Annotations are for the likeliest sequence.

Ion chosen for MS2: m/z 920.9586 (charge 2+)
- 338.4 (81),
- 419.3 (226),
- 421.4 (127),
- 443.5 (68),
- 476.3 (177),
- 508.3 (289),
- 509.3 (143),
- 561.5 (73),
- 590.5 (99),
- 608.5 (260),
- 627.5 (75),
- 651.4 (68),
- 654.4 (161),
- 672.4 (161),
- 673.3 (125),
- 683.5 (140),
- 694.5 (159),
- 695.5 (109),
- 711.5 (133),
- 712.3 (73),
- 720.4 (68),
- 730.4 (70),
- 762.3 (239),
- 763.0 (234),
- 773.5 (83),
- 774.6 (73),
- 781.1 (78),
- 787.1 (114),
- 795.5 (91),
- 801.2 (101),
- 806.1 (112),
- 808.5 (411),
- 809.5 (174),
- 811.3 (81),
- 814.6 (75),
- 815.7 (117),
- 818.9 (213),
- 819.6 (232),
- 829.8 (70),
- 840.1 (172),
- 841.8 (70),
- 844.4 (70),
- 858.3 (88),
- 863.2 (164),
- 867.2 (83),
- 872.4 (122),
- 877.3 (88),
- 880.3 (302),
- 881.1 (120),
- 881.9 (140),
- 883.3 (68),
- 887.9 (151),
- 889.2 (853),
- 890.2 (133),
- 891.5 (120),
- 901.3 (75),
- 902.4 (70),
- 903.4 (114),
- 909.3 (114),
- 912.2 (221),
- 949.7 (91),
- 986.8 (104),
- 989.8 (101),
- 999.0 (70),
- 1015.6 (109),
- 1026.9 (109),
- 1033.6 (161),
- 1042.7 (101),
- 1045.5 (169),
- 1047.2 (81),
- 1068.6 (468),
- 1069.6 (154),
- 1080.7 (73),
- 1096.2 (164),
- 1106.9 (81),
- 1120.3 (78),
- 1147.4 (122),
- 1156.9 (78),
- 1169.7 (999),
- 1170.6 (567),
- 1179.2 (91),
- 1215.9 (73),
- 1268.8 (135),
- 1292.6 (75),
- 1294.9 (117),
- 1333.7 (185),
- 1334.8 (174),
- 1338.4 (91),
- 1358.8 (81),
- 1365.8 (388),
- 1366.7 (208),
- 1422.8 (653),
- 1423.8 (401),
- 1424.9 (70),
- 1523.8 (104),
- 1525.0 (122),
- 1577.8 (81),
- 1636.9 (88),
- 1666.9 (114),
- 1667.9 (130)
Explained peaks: y3 +FVR = 421.4, y4 +S = 508.3, y5 +W = 694.5, y6 +N = 808.5, y8 +M(+15.99)L = 1068.6, y9 +T = 1169.7, y10 +V = 1268.8, y11 +P = 1365.8, y11++ = 683.5, y12 +G = 1422.8, y13 +T = 1523.8, y14 +L = 1636.9, b4 = 419.3, b5 +G = 476.3, b7 +PV = 672.4, b8 +T = 773.5, b10 +M(+15.99)L = 1033.6, b12 +NW = 1333.7, b15 +SFV = 1666.9, b7-H2O = 654.4, b10-H2O = 1015.6, precursor-H2O++ = 912.2, y6 13C = 809.5, y8 13C = 1069.6, y9 13C = 1170.6, b12 13C = 1334.8, y11 13C = 1366.7, y12 13C = 1423.8, y13 13C = 1525.0, b15 13C = 1667.9
Top hit: GM(+15.99)LTGPVTM(+15.99)LNWSFVR [99%]
Elemental formula: C82H129N21O23S2; Theoretical neutral mass: 1839.9012 Da; Share of listed intensity explained: 47%; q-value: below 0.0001

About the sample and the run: The study's record names Bathymodiolus thermophilus and Bathymodiolus azoricus. Recorded for this sample: material: gill tissue. Protein cleavage by trypsin. Fragments were measured at unit resolution, so match them within 0.5 m/z.